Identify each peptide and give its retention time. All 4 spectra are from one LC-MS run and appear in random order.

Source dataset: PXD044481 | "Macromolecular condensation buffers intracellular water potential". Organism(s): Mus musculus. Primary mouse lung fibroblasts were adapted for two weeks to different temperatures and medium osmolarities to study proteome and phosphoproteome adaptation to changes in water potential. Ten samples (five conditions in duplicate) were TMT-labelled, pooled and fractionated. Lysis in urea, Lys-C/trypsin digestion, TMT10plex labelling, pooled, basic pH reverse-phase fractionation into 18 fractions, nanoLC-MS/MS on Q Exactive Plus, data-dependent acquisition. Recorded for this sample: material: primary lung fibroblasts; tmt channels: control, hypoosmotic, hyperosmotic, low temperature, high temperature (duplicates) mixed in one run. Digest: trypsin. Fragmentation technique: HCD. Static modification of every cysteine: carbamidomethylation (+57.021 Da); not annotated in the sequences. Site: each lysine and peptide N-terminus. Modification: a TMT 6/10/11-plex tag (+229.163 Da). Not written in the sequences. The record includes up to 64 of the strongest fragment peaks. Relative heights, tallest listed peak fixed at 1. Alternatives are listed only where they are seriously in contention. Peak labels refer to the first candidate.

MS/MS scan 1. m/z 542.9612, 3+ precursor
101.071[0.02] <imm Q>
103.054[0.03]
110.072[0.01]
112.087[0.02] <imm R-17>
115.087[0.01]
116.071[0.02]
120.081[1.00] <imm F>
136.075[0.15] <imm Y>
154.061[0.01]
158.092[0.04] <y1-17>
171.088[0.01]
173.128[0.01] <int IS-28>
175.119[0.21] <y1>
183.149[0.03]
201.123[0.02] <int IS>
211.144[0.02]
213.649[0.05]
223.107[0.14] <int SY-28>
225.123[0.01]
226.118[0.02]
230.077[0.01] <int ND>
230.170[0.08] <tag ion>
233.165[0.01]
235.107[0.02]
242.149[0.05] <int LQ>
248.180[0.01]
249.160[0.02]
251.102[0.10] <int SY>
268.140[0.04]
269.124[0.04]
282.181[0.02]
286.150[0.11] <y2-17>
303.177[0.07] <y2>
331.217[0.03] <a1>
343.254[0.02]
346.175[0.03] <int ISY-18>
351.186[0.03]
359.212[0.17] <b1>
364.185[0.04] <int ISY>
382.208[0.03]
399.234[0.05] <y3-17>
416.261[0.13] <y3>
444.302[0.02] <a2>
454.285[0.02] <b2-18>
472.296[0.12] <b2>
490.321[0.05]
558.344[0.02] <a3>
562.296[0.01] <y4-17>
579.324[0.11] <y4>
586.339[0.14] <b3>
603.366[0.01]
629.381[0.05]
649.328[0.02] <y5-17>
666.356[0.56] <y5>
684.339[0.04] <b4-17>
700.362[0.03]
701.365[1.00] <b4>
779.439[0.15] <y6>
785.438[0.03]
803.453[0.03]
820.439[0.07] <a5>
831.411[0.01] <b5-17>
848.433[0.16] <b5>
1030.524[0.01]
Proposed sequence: ELNDFISYLQR, probability 99%
Retention time: 142.0 min

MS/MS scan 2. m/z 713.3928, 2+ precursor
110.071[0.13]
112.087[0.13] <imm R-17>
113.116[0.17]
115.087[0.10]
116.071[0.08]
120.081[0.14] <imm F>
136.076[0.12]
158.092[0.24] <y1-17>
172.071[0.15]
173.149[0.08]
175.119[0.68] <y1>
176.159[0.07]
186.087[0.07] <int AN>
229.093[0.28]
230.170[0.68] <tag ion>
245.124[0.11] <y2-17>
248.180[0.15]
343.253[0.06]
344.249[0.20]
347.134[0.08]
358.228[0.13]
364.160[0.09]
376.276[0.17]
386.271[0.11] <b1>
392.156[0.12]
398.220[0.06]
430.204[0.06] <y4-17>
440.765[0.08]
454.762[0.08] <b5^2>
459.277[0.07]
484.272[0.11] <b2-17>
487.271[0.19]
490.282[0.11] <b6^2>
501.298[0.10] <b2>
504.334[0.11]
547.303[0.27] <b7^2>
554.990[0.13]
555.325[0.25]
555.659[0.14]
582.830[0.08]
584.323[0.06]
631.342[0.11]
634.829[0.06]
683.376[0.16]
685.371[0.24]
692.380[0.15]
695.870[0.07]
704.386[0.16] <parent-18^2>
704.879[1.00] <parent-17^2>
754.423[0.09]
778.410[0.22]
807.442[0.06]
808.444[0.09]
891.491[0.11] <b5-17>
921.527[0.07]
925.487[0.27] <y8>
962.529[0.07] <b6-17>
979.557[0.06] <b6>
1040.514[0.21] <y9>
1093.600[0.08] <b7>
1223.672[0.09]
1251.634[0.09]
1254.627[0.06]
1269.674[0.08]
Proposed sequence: RDFFLANASR, probability 99%
Retention time: 85.7 min

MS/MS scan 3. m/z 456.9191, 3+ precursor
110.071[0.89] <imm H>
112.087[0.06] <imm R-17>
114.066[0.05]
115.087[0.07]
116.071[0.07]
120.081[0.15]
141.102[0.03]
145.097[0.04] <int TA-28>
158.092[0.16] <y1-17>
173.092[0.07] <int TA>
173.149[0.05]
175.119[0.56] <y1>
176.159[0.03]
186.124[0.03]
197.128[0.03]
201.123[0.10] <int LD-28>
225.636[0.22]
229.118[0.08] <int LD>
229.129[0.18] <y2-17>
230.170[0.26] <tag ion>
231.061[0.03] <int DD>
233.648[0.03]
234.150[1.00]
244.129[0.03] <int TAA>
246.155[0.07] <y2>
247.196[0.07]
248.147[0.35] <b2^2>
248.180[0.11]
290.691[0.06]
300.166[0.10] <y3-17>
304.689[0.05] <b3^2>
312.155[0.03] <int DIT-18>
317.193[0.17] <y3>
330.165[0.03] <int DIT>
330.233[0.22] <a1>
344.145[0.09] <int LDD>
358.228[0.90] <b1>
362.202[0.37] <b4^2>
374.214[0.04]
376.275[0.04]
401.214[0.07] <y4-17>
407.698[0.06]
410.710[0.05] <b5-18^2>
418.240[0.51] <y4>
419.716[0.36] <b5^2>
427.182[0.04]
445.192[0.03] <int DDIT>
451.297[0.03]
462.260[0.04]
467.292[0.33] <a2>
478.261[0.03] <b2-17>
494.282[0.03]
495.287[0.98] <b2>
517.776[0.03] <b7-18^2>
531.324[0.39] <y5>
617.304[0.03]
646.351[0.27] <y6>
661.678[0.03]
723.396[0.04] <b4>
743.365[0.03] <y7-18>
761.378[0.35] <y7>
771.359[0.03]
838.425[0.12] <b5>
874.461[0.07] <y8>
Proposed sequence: QHLDDITAAR, probability 99%
Retention time: 57.2 min

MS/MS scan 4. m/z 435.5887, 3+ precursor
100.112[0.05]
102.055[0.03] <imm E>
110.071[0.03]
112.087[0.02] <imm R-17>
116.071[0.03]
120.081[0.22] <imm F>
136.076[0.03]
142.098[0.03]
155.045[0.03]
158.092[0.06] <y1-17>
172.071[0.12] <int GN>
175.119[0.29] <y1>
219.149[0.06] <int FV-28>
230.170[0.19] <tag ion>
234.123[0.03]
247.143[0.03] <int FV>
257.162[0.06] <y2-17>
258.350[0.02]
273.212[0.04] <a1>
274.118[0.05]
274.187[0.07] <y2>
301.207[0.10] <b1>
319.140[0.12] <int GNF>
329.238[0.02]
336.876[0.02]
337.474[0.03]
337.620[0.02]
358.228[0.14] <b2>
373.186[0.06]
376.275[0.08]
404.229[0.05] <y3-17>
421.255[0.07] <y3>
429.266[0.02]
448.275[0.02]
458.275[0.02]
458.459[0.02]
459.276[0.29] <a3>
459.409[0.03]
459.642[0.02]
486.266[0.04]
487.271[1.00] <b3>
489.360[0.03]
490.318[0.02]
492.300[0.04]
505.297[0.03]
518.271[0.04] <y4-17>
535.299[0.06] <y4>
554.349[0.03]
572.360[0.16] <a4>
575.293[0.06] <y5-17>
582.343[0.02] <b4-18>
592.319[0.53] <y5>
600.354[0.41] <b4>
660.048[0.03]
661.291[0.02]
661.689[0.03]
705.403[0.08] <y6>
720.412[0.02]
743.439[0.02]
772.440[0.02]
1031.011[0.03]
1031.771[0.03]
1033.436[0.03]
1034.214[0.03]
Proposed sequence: AGELIGNFVR, probability 99%
Retention time: 120.9 min